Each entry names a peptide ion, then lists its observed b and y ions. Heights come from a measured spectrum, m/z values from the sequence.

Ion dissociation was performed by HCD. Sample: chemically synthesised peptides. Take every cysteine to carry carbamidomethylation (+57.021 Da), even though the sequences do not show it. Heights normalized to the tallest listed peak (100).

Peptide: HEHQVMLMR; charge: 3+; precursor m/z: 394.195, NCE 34
picco 175.119 int. 59 = y1
picco 202.587 int. 19 = b3(2+)
picco 210.125 int. 2 = y3(2+)
picco 266.617 int. 50 = b4(2+)
picco 267.109 int. 36 = b2
picco 275.646 int. 1 = y4(2+)
picco 306.159 int. 24 = y2
picco 316.151 int. 5 = b5(2+)
picco 381.671 int. 1 = b6(2+)
picco 404.168 int. 29 = b3
picco 419.243 int. 60 = y3
picco 457.739 int. 1 = y7(2+)
picco 532.226 int. 21 = b4
picco 550.284 int. 100 = y4
picco 631.295 int. 5 = b5
picco 649.352 int. 30 = y5
picco 762.335 int. 1 = b6
picco 777.411 int. 7 = y6

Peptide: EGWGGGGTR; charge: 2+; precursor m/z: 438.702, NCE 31
picco 175.119 int. 22 = y1
picco 195.608 int. 1 = y4(2+)
picco 224.119 int. 1 = y5(2+)
picco 252.630 int. 1 = y6(2+)
picco 276.167 int. 3 = y2
picco 333.188 int. 4 = y3
picco 345.670 int. 4 = y7(2+)
picco 373.151 int. 1 = b3
picco 374.180 int. 3 = y8(2+)
picco 390.210 int. 18 = y4
picco 447.231 int. 41 = y5
picco 504.252 int. 100 = y6
picco 544.215 int. 1 = b6
picco 690.332 int. 8 = y7
picco 702.284 int. 1 = b8
picco 747.353 int. 7 = y8

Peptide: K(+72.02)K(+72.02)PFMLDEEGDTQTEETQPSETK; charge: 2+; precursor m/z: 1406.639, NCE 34
picco 248.160 int. 14 = y2
picco 377.203 int. 7 = y3
picco 401.239 int. 55 = b2
picco 464.235 int. 9 = y4
picco 561.288 int. 100 = y5
picco 645.361 int. 12 = b4
picco 790.394 int. 16 = y7
picco 919.437 int. 16 = y8
picco 1048.479 int. 10 = y9
picco 1149.527 int. 12 = y10
picco 1378.633 int. 7 = y12
picco 1493.660 int. 7 = y13
picco 1550.682 int. 15 = y14

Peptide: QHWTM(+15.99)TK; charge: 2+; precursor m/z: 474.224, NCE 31
picco 147.113 int. 35 = y1
picco 248.160 int. 28 = y2
picco 266.125 int. 15 = b2
picco 395.196 int. 24 = y3
picco 410.195 int. 31 = y6(2+)
picco 452.204 int. 10 = b3
picco 496.244 int. 53 = y4
picco 553.252 int. 1 = b4
picco 682.323 int. 100 = y5
picco 700.287 int. 1 = b5
picco 801.335 int. 2 = b6
picco 819.382 int. 5 = y6

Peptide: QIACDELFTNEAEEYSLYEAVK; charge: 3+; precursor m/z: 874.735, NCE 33
picco 147.113 int. 56 = y1
picco 242.150 int. 19 = b2
picco 246.181 int. 21 = y2
picco 313.187 int. 83 = b3
picco 317.218 int. 50 = y3
picco 446.261 int. 51 = y4
picco 588.245 int. 12 = b5
picco 609.324 int. 67 = y5
picco 717.287 int. 53 = b6
picco 722.408 int. 46 = y6
picco 809.440 int. 100 = y7
picco 830.371 int. 62 = b7
picco 972.504 int. 88 = y8
picco 977.440 int. 39 = b8
picco 1078.487 int. 13 = b9
picco 1101.546 int. 68 = y9
picco 1192.530 int. 6 = b10
picco 1230.589 int. 79 = y10
picco 1301.626 int. 60 = y11
picco 1430.669 int. 10 = y12
picco 1544.712 int. 7 = y13
picco 1645.759 int. 7 = y14

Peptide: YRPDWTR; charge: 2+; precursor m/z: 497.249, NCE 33
picco 175.119 int. 36 = y1
picco 276.167 int. 3 = y2
picco 320.172 int. 26 = b2
picco 337.666 int. 14 = y5(2+)
picco 359.669 int. 1 = b5(2+)
picco 410.193 int. 1 = b6(2+)
picco 415.717 int. 7 = y6(2+)
picco 462.246 int. 59 = y3
picco 532.251 int. 57 = b4
picco 577.273 int. 6 = y4
picco 674.326 int. 100 = y5
picco 718.331 int. 12 = b5
picco 819.378 int. 9 = b6
picco 830.427 int. 1 = y6

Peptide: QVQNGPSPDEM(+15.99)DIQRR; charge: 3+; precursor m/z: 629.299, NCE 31
picco 175.119 int. 72 = y1
picco 228.134 int. 39 = b2
picco 286.685 int. 19 = y4(2+)
picco 344.198 int. 5 = y5(2+)
picco 470.236 int. 9 = b4
picco 482.237 int. 34 = y7(2+)
picco 539.751 int. 2 = y8(2+)
picco 572.363 int. 24 = y4
picco 588.277 int. 55 = y9(2+)
picco 631.793 int. 19 = y10(2+)
picco 680.320 int. 36 = y11(2+)
picco 687.390 int. 3 = y5
picco 708.830 int. 100 = y12(2+)
picco 765.852 int. 74 = y13(2+)
picco 829.881 int. 40 = y14(2+)
picco 879.415 int. 8 = y15(2+)
picco 1427.611 int. 2 = b13

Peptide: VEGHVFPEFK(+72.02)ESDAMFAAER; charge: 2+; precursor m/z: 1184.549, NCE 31
picco 175.119 int. 54 = y1
picco 229.118 int. 26 = b2
picco 286.140 int. 11 = b3
picco 304.162 int. 21 = y2
picco 423.199 int. 76 = b4
picco 522.267 int. 100 = b5
picco 593.304 int. 15 = y5
picco 669.336 int. 97 = b6
picco 686.333 int. 37 = b11(2+)
picco 737.338 int. 43 = y12(2+)
picco 766.388 int. 2 = b7
picco 795.382 int. 19 = y7
picco 822.881 int. 14 = b14(2+)
picco 850.385 int. 3 = y14(2+)
picco 888.401 int. 3 = b15(2+)
picco 923.919 int. 5 = y15(2+)
picco 973.454 int. 10 = y16(2+)
picco 997.441 int. 50 = y9
picco 997.454 int. 50 = b17(2+)
picco 1070.494 int. 3 = y18(2+)
picco 1097.494 int. 7 = b19(2+)
picco 1126.483 int. 28 = y10
picco 1326.599 int. 5 = y11
picco 1371.658 int. 2 = b11
picco 1473.668 int. 31 = y12
picco 1644.754 int. 27 = b14
picco 1699.763 int. 81 = y14
picco 1846.832 int. 23 = y15
picco 1922.863 int. 6 = b16